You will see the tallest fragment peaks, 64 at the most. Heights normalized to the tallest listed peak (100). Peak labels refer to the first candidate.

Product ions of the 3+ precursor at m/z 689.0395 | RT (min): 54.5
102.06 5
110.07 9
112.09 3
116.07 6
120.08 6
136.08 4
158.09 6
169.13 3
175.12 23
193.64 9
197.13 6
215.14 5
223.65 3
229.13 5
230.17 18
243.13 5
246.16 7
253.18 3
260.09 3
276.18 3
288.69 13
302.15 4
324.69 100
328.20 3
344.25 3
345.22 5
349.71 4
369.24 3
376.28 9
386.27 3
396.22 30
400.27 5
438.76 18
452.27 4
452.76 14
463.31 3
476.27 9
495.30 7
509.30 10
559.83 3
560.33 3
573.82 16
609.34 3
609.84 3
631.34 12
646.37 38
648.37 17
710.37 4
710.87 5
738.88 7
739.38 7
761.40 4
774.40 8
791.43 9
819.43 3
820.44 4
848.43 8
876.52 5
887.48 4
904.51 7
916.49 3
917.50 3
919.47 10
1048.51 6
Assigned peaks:
* 175.12 = y1
* 246.16 = y2
* 345.22 = y3
* 476.27 = y4
* 646.37 = y6
* 761.40 = y7
* 848.43 = y8
* 919.47 = y9
* 1048.51 = y10
* 386.27 = b1
* 193.64 = b1++
* 648.37 = b3
* 324.69 = b3++
* 791.43 = b4
* 396.22 = b4++
* 904.51 = b5
* 452.76 = b5++
* 509.30 = b6++
* 573.82 = b7++
* 609.34 = b8++
* 710.37 = b10++
* 738.88 = b11++
* 158.09 = y1-NH3
* 229.13 = y2-NH3
* 328.20 = y3-NH3
* 631.34 = b3-NH3
* 774.40 = b4-NH3
* 887.48 = b5-NH3
* 876.52 = a5
* 215.14 = LE-CO internal
* 243.13 = LE internal
* 260.09 = SDG internal
* 302.15 = GIM internal
* 102.06 = E immonium
* 112.09 = R-NH3 immonium
* 120.08 = F immonium
* 230.17 = whole tag
* 609.84 = b8++ isotope
* 710.87 = b10++ isotope
* 739.38 = b11++ isotope
Proposed sequence: (+229.16)-RFDE(+14.02)ILEASDGIMVAR - 0.90
Modifications: a TMT 6/10/11-plex tag on the N-terminus and methylation on E4
Elemental formula: C87[13C]4H150N23[15N]O28S
Share of listed intensity explained: 78%
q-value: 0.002
Residues the ladder does not order: F2-D3

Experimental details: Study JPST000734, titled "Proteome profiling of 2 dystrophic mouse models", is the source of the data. Sample origin: Mus musculus. Muscle cryosections lysed in SDS, filter-aided digestion with trypsin, TMT10plex labelling, IPG-IEF pH 3.7-4.9 peptide fractionation; nanoLC C18 with DMSO/formic acid gradient, Q Exactive data-dependent top-5 HCD. Sample conditions: strain: C57BL/6 background; material: tibialis anterior muscle; health: mixed: healthy and Duchenne muscular dystrophy models; time: 16 weeks of age; multiplexed genotypes: wild type, mdx, mdx52 (3 mice each); fraction: IEF fraction 49. The protein sample was treated with trypsin for digestion. Data were collected with HCD fragmentation on Q Exactive.